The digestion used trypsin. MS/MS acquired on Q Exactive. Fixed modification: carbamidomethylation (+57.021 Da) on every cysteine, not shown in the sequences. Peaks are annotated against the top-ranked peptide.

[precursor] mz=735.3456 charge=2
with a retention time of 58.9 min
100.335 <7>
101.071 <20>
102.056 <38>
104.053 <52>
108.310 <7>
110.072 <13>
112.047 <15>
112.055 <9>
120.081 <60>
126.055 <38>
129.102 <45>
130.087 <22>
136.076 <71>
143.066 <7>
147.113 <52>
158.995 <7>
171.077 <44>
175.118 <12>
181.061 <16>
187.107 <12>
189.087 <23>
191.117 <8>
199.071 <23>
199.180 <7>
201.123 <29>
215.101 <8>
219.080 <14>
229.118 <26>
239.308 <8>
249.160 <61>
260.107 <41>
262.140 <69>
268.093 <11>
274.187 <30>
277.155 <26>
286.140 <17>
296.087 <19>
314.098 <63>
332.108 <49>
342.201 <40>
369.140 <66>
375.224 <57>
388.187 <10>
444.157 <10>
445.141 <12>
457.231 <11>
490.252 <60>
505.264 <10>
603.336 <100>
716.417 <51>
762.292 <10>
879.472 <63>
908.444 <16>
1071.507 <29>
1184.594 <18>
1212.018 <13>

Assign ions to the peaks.
603.336 [y5], 136.076 [immonium Y], 262.140 [y2], 879.472 [y7], 314.098 [b3-H2O], 249.160 [int YI-CO], 490.252 [y4], 375.224 [y3], 147.113 [y1], 104.053 [immonium M], 716.417 [y6], 332.108 [b3], 129.102 [y1-H2O], 260.107 [int MQ], 342.201 [int ILD], 102.056 [a1], 201.123 [int LD-CO], 229.118 [int LD], 277.155 [int YI], 189.087 [a2], 199.071 [b2-H2O], 130.087 [y1-NH3], 101.071 [immonium Q], 445.141 [b4-H2O], 457.231 [int LDLD], 505.264 [int YILD]

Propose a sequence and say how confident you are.
ESDMQYILDLDK
Reliability: 99%

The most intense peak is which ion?
At m/z 603.336: y5, corresponding to the last 5 residues (LDLDK), charge 1+.